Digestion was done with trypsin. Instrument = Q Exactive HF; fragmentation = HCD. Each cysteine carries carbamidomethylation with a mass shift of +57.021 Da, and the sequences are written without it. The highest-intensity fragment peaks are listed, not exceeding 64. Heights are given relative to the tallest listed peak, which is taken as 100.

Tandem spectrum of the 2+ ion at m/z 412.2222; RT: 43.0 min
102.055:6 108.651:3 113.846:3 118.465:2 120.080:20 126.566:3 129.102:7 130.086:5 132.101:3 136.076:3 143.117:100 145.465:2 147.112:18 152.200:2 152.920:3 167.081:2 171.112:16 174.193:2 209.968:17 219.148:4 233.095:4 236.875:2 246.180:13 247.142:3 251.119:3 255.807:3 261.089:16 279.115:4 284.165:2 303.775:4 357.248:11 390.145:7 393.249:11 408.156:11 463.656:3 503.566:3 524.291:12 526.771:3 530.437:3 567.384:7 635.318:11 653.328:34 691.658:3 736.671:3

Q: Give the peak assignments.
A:
147.112 → y1 +K
246.180 → y2 +V
393.249 → y3 +F
524.291 → y4 +M
653.328 → y5 +E
171.112 → b2 +GL
129.102 → y1-H2O
130.086 → y1-NH3
635.318 → y5-H2O
143.117 → a2
219.148 → FV-CO internal
233.095 → EM-CO internal
247.142 → FV internal
251.119 → MF-CO internal
261.089 → EM internal
279.115 → MF internal
390.145 → EMF-H2O internal
408.156 → EMF internal
102.055 → imm E
120.080 → imm F

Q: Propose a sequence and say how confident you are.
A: GLEMFVK (secure)

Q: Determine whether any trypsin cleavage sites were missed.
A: None.

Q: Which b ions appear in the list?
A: b2.

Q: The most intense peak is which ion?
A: The identity of the m/z 143.117 peak is a2: the first 2 residues (GL), charge 1+, minus CO.